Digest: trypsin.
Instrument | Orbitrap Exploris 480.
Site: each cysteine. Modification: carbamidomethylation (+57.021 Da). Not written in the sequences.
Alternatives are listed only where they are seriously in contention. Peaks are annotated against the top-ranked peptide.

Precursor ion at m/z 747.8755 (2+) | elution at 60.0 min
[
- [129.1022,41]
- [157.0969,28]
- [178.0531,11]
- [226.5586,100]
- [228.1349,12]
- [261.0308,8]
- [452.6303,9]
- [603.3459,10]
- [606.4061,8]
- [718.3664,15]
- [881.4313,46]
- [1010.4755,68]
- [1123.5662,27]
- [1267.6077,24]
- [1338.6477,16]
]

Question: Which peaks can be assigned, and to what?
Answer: y5 = 603.3459, y6 = 718.3664, y7 = 881.4313, y8 = 1010.4755, y9 = 1123.5662, y11 = 1267.6077, y12 = 1338.6477, b2 = 157.0969, b3 = 228.1349, a2 = 129.1022

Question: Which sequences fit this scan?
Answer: GVAGSIEYDEVIRS, confident, 99%